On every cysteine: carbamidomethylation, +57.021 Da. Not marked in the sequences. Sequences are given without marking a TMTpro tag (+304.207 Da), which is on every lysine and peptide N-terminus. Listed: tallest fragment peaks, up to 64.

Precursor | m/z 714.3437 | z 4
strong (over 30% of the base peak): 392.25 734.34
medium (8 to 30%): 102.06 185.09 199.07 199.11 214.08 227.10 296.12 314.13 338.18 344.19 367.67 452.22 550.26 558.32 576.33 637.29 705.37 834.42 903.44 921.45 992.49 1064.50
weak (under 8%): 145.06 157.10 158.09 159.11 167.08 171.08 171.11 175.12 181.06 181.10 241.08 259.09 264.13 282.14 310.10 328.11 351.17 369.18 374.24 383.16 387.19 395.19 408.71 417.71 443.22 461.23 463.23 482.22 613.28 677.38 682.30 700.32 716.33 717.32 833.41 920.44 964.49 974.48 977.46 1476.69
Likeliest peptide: SPSEESAPTTSPESVSGSVPSSGSSGR, 0.99
Molecular formula: C109[13C]7H189N31[15N]2O50; Calculated monoisotopic mass: 2853.3437 Da; Precursor mass error: +0.7 ppm; Intensity explained: 79%; Cleavages seen: 16 of 26; Protein's organism: Homo sapiens
Ion assignments:
| m/z | ion |
|---|---|
| 102.06 | immonium E |
| 145.06 | int. SG |
| 157.10 | int. PS-CO |
| 158.09 | y1-NH3 |
| 167.08 | int. PS-H2O |
| 171.11 | int. PT-CO |
| 175.12 | y1 |
| 181.10 | int. PT-H2O |
| 185.09 | int. PS |
| 199.11 | int. PT |
| 227.10 | int. PE |
| 241.08 | int. EE-H2O |
| 259.09 | int. EE |
| 296.12 | int. PSE-H2O |
| 314.13 | int. PSE |
| 367.67 | y8++ |
| 387.19 | int. PTTS |
| 392.25 | b1 |
| 463.23 | y5 |
| 550.26 | y6 |
| 558.32 | b3-H2O |
| 576.33 | b3 |
| 613.28 | int. PTTSPE |
| 637.29 | y7 |
| 677.38 | a4 |
| 705.37 | b4 |
| 716.33 | y8-H2O |
| 717.32 | y8-NH3 |
| 734.34 | y8 |
| 833.41 | y9 |
| 834.42 | b5 |
| 903.44 | b6-H2O |
| 920.44 | y10 |
| 921.45 | b6 |
| 964.49 | a7 |
| 974.48 | b7-H2O |
| 977.46 | y11 |
| 992.49 | b7 |
| 1064.50 | y12 |
| 1476.69 | y16 |

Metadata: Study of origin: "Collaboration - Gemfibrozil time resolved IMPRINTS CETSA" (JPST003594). The biological material was derived from Homo sapiens. Digestion enzyme: trypsin. Precursors were fragmented using HCD; instrument: Q Exactive.